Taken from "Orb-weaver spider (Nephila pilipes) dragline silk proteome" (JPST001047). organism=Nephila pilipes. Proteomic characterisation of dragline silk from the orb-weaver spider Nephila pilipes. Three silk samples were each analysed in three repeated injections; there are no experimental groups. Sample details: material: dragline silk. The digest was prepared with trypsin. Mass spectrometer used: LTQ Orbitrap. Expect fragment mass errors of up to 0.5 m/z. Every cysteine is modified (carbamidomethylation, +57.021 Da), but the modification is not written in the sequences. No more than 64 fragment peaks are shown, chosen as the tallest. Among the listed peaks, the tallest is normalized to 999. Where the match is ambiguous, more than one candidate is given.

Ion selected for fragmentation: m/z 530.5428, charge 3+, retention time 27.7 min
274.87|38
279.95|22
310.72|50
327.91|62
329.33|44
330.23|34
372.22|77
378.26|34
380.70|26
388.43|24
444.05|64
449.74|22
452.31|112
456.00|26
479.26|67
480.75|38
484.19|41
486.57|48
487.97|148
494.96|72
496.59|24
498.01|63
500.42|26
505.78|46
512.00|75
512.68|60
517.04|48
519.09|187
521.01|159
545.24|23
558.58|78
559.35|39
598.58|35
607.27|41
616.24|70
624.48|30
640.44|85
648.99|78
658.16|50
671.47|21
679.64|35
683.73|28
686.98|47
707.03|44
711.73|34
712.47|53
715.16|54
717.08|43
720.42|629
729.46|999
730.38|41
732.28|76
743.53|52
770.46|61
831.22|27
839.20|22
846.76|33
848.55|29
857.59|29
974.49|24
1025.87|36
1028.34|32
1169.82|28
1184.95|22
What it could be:
1. KVTDNGQCACYCN (very strong, 99%)
Elemental formula: C61H96N20O24S3
Theoretical neutral mass: 1588.6068 Da
Mass error: -0.2 ppm
Bond coverage: 5 of 12
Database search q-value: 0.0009
Organism: Nephila pilipes
Measured neutral mass: 1588.607 Da
Order taken from the database: K1-T3, D4-Q7, C10-C12
Peaks accounted for: [(616.24, "y4"), (329.33, "b3"), (743.53, "b7"), (452.31, "b8^2"), (974.49, "b9"), (487.97, "b9^2"), (729.46, "b12^2"), (640.44, "b11-H2O^2"), (720.42, "b12-H2O^2")]